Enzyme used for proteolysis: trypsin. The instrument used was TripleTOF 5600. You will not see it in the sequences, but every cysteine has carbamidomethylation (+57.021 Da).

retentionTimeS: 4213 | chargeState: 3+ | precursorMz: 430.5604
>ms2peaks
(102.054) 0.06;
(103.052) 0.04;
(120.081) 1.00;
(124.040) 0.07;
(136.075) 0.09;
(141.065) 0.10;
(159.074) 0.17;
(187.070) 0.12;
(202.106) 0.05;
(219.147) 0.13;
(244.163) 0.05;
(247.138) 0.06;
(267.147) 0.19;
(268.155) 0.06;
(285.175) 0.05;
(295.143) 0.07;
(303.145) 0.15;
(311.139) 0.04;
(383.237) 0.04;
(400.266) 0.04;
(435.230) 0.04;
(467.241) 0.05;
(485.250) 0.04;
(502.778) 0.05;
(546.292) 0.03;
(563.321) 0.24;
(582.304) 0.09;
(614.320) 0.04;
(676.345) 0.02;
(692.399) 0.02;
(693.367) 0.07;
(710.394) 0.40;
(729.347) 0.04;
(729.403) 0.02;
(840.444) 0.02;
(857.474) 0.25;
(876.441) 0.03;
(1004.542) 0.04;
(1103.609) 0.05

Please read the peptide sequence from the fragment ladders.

At charge 3+, a precursor m/z of 430.5604 gives a neutral mass of 1288.659 Da.

y series read C-terminus first; origin at water plus a proton (19.018):
y2 244.163: +225.145 = a gap that fits K + P (order open)
y3 400.266: +156.103 = R
y4 563.321: +163.055 = Y
y5 710.394: +147.073 = F
y6 857.474: +147.080 = F
y7 1004.542: +147.068 = F
y8 1103.609: +99.067 = V
Beyond the last y ion, up to the whole peptide (MH+): 186.06 = a gap that fits A + D, or E + G (order open)

Combined: {186.06}VFFFYR{225.145}. These steps give only the mass of each gap.

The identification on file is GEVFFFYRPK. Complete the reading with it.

Gap 186.06 -> GE (186.064)
Gap 225.145 -> PK (225.148)
Peptide mass: 1288.660 Da (calculated).

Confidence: 0.99
Fragment assignments: E immonium (102.054), F immonium (120.081), Y immonium (136.075), a2 (159.074), b2 (187.070), y2 (244.163), internal FF-CO (267.147), internal FF (295.143), internal FY (311.139), y3-NH3 (383.237), y3 (400.266), internal FYR (467.241), y7²⁺ (502.778), y4 (563.321), y5-NH3 (693.367), y5 (710.394), y6-NH3 (840.444), y6 (857.474), y7 (1004.542), y8 (1103.609)